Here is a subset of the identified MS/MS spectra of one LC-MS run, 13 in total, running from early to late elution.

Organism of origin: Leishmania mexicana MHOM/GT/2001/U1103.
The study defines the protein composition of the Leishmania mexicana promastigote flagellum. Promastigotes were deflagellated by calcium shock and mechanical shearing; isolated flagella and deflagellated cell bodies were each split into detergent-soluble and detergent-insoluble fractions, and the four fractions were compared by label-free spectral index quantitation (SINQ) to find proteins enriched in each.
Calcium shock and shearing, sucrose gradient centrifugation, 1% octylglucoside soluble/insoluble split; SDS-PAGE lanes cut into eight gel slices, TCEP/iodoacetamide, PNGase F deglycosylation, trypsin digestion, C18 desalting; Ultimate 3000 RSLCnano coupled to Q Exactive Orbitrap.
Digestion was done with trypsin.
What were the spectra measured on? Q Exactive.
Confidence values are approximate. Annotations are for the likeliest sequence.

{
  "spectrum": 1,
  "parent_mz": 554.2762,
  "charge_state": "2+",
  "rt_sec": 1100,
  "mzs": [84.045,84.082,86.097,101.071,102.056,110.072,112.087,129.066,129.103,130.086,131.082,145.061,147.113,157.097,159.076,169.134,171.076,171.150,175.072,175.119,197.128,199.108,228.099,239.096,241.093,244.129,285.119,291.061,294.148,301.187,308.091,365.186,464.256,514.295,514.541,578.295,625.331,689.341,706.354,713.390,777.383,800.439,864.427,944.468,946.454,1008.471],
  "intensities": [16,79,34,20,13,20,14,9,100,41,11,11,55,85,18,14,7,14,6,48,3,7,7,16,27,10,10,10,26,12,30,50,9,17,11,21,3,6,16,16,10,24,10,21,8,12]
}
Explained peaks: y(1) at 147.113; y(2) at 294.148; y(3) at 365.186; y(4) at 464.256; y(5) at 578.295; y(6) at 706.354; y(7) at 777.383; y(8) at 864.427; y(10) at 1008.471; b(2) at 157.097; b(3) at 244.129; y(1)-NH3 at 130.086; y(3)-CH4SO at 301.187; y(5)-CH4SO at 514.295; y(7)-CH4SO at 713.390; a(2) at 129.103; internal SA-CO at 131.082; internal GS at 145.061; internal SA at 159.076; internal SS at 175.072; imm. Q-NH3 at 84.045; imm. K-NH3 at 84.082; imm. Q at 101.071
Peptide: VGSSAQNVAM(ox)K
Posterior probability: 99%
Other candidates: none
Explained intensity: 65%
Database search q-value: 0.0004

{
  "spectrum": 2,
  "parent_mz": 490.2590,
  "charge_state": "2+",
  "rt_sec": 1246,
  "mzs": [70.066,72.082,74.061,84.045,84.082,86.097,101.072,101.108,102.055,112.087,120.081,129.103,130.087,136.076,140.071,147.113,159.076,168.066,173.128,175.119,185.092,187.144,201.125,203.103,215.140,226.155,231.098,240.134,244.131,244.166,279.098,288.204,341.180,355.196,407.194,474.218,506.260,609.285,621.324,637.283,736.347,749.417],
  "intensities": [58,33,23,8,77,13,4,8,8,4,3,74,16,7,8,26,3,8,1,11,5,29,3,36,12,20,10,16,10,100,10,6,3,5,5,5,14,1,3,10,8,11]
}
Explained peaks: y(1) at 147.113; y(2) at 244.166; y(5) at 621.324; y(6) at 749.417; b(2) at 231.098; b(4) at 474.218; b(5) at 637.283; b(6) at 736.347; y(1)-H2O at 129.103; y(1)-NH3 at 130.087; y(2)-H2O at 226.155; b(3)-H2O at 341.180; a(1) at 74.061; a(2) at 203.103; a(5) at 609.285; internal KD at 244.131; internal DY at 279.098; internal KDY at 407.194; internal KDYV at 506.260; imm. P at 70.066; imm. V at 72.082; imm. E-H2O at 84.045; imm. K-NH3 at 84.082; imm. K at 101.108; imm. E at 102.055; imm. Y at 136.076
Peptide: TEKDYVPK
Posterior probability: 99%
Other candidates: none
Explained intensity: 82%
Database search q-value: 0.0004

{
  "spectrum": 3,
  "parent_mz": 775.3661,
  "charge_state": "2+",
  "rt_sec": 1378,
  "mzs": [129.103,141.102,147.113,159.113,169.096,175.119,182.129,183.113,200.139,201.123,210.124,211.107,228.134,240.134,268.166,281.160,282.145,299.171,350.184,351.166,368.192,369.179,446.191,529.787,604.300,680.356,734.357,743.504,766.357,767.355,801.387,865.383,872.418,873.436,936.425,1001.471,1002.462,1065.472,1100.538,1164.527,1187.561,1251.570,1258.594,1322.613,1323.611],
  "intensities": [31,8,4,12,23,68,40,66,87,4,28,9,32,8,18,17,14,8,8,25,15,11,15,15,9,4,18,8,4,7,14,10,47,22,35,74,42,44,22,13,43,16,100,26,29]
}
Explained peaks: y(1) at 175.119; y(5) at 604.300; y(7) at 865.383; y(8) at 936.425; y(9) at 1065.472; y(10) at 1164.527; y(11) at 1251.570; y(12) at 1322.613; b(2) at 228.134; b(3) at 299.171; y(7)-CH4SO at 801.387; y(8)-CH4SO at 872.418; y(9)-CH4SO at 1001.471; y(10)-CH4SO at 1100.538; y(11)-CH4SO at 1187.561; y(12)-CH4SO at 1258.594; b(2)-H2O at 210.124; b(2)-NH3 at 211.107; b(3)-H2O at 281.160; b(3)-NH3 at 282.145; b(4)-H2O at 368.192; b(4)-NH3 at 369.179; a(2) at 200.139; p-H2O++ at 766.357; y(12) isotope at 1323.611
Peptide: QVASVEANM(ox)NSVER
Posterior probability: 99%
Other candidates: none
Explained intensity: 67%
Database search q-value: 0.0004
Taxon: Leishmania mexicana

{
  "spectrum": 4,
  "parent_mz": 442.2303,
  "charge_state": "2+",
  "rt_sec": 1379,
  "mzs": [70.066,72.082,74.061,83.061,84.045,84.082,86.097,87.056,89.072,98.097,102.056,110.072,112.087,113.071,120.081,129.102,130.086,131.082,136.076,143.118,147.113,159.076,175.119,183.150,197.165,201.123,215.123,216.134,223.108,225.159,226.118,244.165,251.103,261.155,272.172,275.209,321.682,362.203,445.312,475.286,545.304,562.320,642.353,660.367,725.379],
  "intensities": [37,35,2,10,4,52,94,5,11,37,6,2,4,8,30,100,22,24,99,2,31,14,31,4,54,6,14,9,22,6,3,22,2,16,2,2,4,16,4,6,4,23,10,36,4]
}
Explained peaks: y(1) at 147.113; y(2) at 261.155; y(3) at 362.203; y(4) at 475.286; y(5) at 562.320; y(6) at 725.379; b(2) at 159.076; y(1)-H2O at 129.102; y(1)-NH3 at 130.086; a(2) at 131.082; imm. T at 74.061; imm. K-NH3 at 84.082; imm. L/I at 86.097; imm. N at 87.056; imm. Y at 136.076
Peptide: ASYSLTNK
Posterior probability: 99%
Other candidates: none
Explained intensity: 55%
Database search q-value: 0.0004
Taxon: Leishmania mexicana

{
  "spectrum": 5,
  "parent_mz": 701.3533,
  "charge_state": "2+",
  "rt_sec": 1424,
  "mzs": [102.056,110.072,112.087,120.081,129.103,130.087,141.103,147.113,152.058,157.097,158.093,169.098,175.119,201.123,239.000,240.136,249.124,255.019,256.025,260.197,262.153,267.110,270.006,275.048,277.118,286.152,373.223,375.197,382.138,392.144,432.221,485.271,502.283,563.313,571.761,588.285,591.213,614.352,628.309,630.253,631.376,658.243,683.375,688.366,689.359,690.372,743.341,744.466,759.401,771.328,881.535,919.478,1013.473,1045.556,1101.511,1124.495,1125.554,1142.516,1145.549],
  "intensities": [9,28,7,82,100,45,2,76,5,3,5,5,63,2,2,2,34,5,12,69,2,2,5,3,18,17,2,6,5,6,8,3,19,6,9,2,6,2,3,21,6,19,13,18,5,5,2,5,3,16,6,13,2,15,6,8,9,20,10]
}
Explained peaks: y(1) at 147.113; y(2) at 260.197; y(5) at 631.376; y(6) at 744.466; y(7) at 881.535; b(2) at 277.118; b(3) at 392.144; b(5) at 658.243; b(6) at 771.328; b(9) at 1142.516; b(9)++ at 571.761; b(10)++ at 628.309; y(1)-H2O at 129.103; y(1)-NH3 at 130.087; y(5)-NH3 at 614.352; b(9)-H2O at 1124.495; a(2) at 249.124; a(5) at 630.253; a(6) at 743.341; internal EH at 267.110; internal DEH at 382.138; internal IQKD at 485.271; imm. E at 102.056; imm. H at 110.072; imm. F at 120.081
Peptide: FEDEHIQKDIK
Posterior probability: 99%
Other candidates: none
Explained intensity: 67%
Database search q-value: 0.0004

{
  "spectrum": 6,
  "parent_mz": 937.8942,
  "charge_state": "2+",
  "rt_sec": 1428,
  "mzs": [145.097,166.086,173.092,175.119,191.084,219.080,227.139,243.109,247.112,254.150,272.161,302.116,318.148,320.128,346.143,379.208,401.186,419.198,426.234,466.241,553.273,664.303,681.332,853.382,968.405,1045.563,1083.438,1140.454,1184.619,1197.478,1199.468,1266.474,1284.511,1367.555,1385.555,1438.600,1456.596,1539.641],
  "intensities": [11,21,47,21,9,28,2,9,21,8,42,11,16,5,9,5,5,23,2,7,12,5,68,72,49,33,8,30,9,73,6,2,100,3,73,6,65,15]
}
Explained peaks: y(1) at 175.119; y(3) at 379.208; y(4) at 466.241; y(5) at 553.273; y(6) at 681.332; y(8) at 853.382; y(9) at 968.405; y(10) at 1083.438; y(11) at 1140.454; y(12) at 1197.478; y(13) at 1284.511; y(14) at 1385.555; y(15) at 1456.596; b(2) at 173.092; b(3) at 272.161; b(4) at 419.198; y(6)-NH3 at 664.303; y(14)-H2O at 1367.555; y(16)-CH4SO at 1539.641; b(3)-H2O at 254.150; b(4)-H2O at 401.186; b(5)-CH4SO at 426.234; a(2) at 145.097; internal M(ox)A-CO at 191.084; internal M(ox)A at 219.080; internal VM(ox) at 247.112; internal M(ox)AT-H2O at 302.116; internal AVM(ox) at 318.148; internal M(ox)AT at 320.128
Peptide: TAVM(ox)ATSGGDDGDQSSGFR
Posterior probability: 99%
Other candidates: none
Explained intensity: 90%
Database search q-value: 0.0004
Taxon: Leishmania mexicana

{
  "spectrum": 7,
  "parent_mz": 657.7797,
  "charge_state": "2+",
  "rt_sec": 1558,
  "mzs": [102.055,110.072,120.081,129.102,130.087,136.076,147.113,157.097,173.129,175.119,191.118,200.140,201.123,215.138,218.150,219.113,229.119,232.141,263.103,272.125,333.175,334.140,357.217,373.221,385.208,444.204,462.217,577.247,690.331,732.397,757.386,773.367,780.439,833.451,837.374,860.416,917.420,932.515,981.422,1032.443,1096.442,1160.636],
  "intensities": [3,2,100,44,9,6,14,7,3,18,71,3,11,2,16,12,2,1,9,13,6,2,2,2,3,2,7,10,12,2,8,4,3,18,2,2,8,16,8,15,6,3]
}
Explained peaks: y(1) at 147.113; y(2) at 218.150; y(3) at 333.175; y(4) at 462.217; y(5) at 577.247; y(6) at 690.331; y(7) at 837.374; y(9) at 981.422; y(10) at 1096.442; b(2) at 219.113; b(3) at 334.140; y(1)-H2O at 129.102; y(1)-NH3 at 130.087; y(2)-H2O at 200.140; y(2)-NH3 at 201.123; y(4)-H2O at 444.204; y(7)-CH4SO at 773.367; y(9)-CH4SO at 917.420; y(10)-CH4SO at 1032.443; a(2) at 191.118; internal LD at 229.119; internal FD at 263.103; imm. E at 102.055; imm. F at 120.081
Peptide: AFDGSM(ox)LDEDAK
Posterior probability: 99%
Other candidates: none
Explained intensity: 77%
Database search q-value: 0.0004
Taxon: Leishmania mexicana

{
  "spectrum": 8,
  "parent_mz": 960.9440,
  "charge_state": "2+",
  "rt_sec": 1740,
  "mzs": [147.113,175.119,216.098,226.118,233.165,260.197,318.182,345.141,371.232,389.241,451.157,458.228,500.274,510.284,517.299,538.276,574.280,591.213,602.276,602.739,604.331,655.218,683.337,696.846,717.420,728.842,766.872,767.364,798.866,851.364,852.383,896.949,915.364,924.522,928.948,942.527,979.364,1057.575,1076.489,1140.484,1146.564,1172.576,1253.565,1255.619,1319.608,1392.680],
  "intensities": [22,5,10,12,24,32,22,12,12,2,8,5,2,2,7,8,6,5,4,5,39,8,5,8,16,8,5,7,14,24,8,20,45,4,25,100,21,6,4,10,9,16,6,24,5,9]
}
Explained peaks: y(1) at 147.113; y(2) at 260.197; y(3) at 389.241; y(4) at 517.299; y(5) at 604.331; y(6) at 717.420; y(8) at 942.527; y(10) at 1172.576; y(11) at 1319.608; y(12)++ at 728.842; b(3) at 318.182; b(5) at 602.276; b(8) at 979.364; b(10)++ at 602.739; y(3)-H2O at 371.232; y(4)-NH3 at 500.274; y(8)-H2O at 924.522; y(11)-CH4SO at 1255.619; y(12)-CH4SO at 1392.680; y(12)-CH4SO++ at 696.846; b(5)-CH4SO at 538.276; b(8)-CH4SO at 915.364; b(10)-CH4SO at 1140.484; b(11)-CH4SO at 1253.565; a(2) at 233.165; a(5) at 574.280; p-CH4SO++ at 928.948; internal SQ at 216.098; internal PQ at 226.118; internal SQE at 345.141; internal LSQE at 458.228; internal PQLSQE at 683.337
Peptide: FIGM(ox)HM(ox)DDPQLSQELK
Posterior probability: 99%
Other candidates: none
Explained intensity: 81%
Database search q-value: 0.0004
Taxon: Leishmania mexicana

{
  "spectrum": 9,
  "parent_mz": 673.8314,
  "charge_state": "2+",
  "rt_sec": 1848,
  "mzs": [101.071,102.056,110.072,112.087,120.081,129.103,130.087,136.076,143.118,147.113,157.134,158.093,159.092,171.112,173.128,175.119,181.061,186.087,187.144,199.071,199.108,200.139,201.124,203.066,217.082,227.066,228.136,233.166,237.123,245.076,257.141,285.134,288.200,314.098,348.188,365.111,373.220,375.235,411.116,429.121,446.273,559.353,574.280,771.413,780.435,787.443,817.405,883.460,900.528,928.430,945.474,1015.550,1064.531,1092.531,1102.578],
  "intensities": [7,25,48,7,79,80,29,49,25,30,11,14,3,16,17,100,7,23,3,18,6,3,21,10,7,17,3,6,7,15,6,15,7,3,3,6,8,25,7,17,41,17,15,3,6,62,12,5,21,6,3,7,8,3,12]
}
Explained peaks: y(1) at 175.119; y(2) at 288.200; y(3) at 375.235; y(4) at 446.273; y(5) at 559.353; y(7) at 787.443; y(8) at 900.528; y(9) at 1015.550; y(10) at 1102.578; b(2) at 245.076; y(1)-NH3 at 158.093; b(2)-H2O at 227.066; b(3)-H2O at 314.098; b(4)-H2O at 429.121; a(1) at 102.056; a(2) at 217.082; imm. R-NH3 at 112.087
Peptide: EDSDLNNLASIR
Posterior probability: 99%
Other candidates: none
Explained intensity: 40%
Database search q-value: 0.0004
Taxon: Leishmania mexicana

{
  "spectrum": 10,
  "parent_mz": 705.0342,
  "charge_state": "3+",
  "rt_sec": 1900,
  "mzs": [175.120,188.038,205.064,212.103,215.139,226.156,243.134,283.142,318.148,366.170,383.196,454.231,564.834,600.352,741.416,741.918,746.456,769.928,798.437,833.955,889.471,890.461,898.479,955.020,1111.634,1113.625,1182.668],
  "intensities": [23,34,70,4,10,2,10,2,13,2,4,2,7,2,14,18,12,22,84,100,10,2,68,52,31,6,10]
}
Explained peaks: y(1) at 175.120; y(6) at 746.456; y(9)++ at 564.834; y(10)++ at 600.352; y(13)++ at 741.416; y(14)++ at 769.928; y(15)++ at 798.437; y(16)++ at 833.955; y(17)++ at 898.479; y(18)++ at 955.020; b(2) at 205.064; b(3) at 318.148; y(9)-NH3 at 1111.634; y(10)-NH3 at 1182.668; y(17)-H2O++ at 889.471; b(4)-CH4SO at 383.196; b(5)-CH4SO at 454.231; internal PN at 212.103; internal LT at 215.139; internal LE at 243.134; internal PNA at 283.142; y(13)++ isotope at 741.918
Peptide: GM(ox)LEAGGPNAAPERPFILTR
Posterior probability: 99%
Other candidates: none
Explained intensity: 92%
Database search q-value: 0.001
Taxon: Leishmania mexicana

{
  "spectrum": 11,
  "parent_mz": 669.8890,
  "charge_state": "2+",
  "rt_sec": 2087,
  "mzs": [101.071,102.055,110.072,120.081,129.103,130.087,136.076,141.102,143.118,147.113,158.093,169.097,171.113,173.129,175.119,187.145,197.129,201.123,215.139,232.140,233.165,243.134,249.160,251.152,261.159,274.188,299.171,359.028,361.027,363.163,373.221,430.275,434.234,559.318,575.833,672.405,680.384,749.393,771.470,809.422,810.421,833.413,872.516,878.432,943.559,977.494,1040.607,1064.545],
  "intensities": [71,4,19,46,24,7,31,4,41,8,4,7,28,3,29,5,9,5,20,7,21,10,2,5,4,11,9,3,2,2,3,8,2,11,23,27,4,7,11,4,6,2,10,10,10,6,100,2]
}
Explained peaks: y(1) at 175.119; y(2) at 232.140; y(4) at 430.275; y(5) at 559.318; y(6) at 672.405; y(7) at 771.470; y(8) at 872.516; y(9) at 943.559; y(10) at 1040.607; b(2) at 171.113; b(3) at 299.171; y(1)-NH3 at 158.093; y(11)-H2O++ at 575.833; a(2) at 143.118; internal PA-CO at 141.102; internal PA at 169.097; internal TV-CO at 173.129; internal TV at 201.123; internal LE-CO at 215.139; internal LE at 243.134; imm. Q at 101.071; imm. E at 102.055
Peptide: AVQPATVLEVVGR
Posterior probability: 99%
Other candidates: none
Explained intensity: 64%
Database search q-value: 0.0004
Taxon: Leishmania mexicana

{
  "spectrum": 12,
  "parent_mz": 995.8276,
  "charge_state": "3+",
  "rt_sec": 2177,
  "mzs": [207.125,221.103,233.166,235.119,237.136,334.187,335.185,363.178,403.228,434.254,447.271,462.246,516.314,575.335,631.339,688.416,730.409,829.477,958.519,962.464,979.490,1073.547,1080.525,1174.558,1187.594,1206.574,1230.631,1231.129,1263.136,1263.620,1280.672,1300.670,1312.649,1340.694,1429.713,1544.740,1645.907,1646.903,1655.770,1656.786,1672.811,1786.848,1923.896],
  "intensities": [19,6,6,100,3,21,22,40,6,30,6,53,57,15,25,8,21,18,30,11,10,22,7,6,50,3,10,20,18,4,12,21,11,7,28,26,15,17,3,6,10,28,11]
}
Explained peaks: y(3) at 403.228; y(4) at 516.314; y(5) at 631.339; y(6) at 730.409; y(7) at 829.477; y(8) at 958.519; y(9) at 1073.547; y(10) at 1187.594; y(11) at 1300.670; y(12) at 1429.713; y(13) at 1544.740; y(14) at 1672.811; y(15) at 1786.848; y(16) at 1923.896; y(16)++ at 962.464; b(4) at 363.178; b(5) at 462.246; b(6) at 575.335; b(7) at 688.416; y(14)-NH3 at 1655.770; a(4) at 335.185; a(5) at 434.254; internal PH-CO at 207.125; internal PH at 235.119; internal HV at 237.136; internal PHV at 334.187; internal PHVI at 447.271; y(14)-NH3 isotope at 1656.786
Peptide: GAPHVILQM(ox)VHNQDEINDEVVDIIDR
Posterior probability: 99%
Other candidates: none
Explained intensity: 82%
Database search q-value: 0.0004

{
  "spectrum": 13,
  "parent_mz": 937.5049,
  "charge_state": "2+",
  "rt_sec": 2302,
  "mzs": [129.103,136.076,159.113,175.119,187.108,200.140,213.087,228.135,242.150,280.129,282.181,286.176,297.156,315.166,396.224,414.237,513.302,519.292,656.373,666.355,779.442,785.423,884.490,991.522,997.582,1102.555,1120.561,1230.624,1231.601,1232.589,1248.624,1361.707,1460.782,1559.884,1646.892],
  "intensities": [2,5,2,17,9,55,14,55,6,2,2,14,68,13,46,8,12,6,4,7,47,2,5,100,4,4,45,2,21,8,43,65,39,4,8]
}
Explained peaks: y(1) at 175.119; y(5) at 519.292; y(6) at 666.355; y(7) at 779.442; y(9) at 991.522; y(10) at 1120.561; y(11) at 1248.624; y(12) at 1361.707; y(13) at 1460.782; y(15) at 1646.892; b(2) at 228.135; b(3) at 315.166; b(4) at 414.237; b(5) at 513.302; y(10)-H2O at 1102.555; y(11)-H2O at 1230.624; y(11)-NH3 at 1231.601; b(3)-H2O at 297.156; b(4)-H2O at 396.224; a(2) at 200.140; internal SV-CO at 159.113; internal SV at 187.108; internal PD at 213.087; internal LQ at 242.150; internal SVV at 286.176
Peptide: NISVVLQEPDLFSGTVR
Posterior probability: 99%
Other candidates: none
Explained intensity: 95%
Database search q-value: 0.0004
Taxon: Leishmania mexicana